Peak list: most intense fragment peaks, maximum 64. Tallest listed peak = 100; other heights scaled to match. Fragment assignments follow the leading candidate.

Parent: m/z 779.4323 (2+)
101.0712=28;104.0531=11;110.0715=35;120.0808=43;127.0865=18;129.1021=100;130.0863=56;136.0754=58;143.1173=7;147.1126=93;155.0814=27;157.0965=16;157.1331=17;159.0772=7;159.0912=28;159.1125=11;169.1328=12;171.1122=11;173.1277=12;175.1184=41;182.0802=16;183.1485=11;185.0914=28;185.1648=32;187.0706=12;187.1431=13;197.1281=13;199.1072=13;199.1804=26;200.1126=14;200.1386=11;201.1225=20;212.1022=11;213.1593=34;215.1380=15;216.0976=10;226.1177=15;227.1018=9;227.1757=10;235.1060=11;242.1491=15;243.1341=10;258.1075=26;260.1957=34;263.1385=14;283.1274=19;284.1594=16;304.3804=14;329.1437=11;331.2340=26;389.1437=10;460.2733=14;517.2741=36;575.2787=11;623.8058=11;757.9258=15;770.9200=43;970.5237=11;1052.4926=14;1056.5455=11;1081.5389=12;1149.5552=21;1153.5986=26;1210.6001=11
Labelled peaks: y1 147.1126; y2 260.1957; y3 331.2340; y4 460.2733; b1 200.1126; b8 970.5237; y1-H2O 129.1021; y1-NH3 130.0863; b10-NH3 1210.6001; parent-NH3++ 770.9200; int QEA 329.1437; Q immonium 101.0712
Potential peptides:
* (carb)-RKEEIASLQEALK (70%)
* RK(carb)EEIASLQEALK (10%)
* something else (20%)
Neutral mass: 1556.850 Da

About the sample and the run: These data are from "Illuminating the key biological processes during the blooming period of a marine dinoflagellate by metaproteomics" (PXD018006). This sample is of Prorocentrum donghaiense origin. Conditions of this sample: material: cells (field phytoplankton); setting: coastal sea, dinoflagellate bloom area; extract: tryptic peptides, high-pH reversed-phase fraction. Proteins were cut into peptides with trypsin. Tandem mass spectra were obtained on Q Exactive HF by means of HCD fragmentation.